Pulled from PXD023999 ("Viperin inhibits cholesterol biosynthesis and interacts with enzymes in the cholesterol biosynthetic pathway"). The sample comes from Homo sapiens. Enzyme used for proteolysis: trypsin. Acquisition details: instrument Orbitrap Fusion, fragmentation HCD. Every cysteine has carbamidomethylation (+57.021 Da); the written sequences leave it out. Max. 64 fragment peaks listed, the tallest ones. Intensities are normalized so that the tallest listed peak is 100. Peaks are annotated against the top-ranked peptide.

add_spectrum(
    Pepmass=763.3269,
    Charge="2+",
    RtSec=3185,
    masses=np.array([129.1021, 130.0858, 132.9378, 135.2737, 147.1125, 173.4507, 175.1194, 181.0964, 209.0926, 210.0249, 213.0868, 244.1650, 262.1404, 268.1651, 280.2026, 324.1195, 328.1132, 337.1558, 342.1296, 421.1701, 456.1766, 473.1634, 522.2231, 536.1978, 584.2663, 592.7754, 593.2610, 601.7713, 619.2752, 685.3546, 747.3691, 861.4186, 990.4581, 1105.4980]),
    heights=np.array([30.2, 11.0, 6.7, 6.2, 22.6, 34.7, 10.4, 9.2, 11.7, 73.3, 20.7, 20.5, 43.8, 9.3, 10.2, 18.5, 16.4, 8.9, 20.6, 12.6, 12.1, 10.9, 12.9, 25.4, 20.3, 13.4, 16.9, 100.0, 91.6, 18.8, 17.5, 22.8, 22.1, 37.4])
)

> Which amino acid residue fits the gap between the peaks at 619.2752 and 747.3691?
The spacing comes out at 128.0939. That corresponds to lysine (K), residue mass 128.0950.

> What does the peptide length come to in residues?
Residues: 13.

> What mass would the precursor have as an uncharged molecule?
Applying (m/z − 1.00728) × 2 yields 1524.639 Da.

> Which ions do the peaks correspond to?
y1-H2O+ (129.10) | y1-NH3+ (130.09) | y1+ (147.11) | a2+ (181.10) | b2+ (209.09) | int PD (213.09) | y2+ (262.14) | b3+ (324.12) | int DPD (328.11) | int PDE (342.13) | b4+ (421.17) | y4+ (522.22) | b5+ (536.20) | int PDENK (584.27) | y10-H2O++ (592.78) | y10-NH3++ (593.26) | y10++ (601.77) | y5+ (619.28) | y6+ (747.37) | y7+ (861.42) | y8+ (990.46) | y9+ (1105.50)

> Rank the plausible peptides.
* [-17.0265]-QPDPDENKPMEDK: confident, 99%

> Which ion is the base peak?
Peak m/z 601.7713 -> y10++: the last 10 residues (PDENKPMEDK), charge 2+.

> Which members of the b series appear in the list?
b2, b3, b4 and b5.

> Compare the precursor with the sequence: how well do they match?
Referenced to the computed m/z of 763.3274, the error is -0.6 ppm.

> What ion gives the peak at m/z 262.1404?
mz=262.1404; ion=y2+; description=the last 2 residues (DK), charge 1+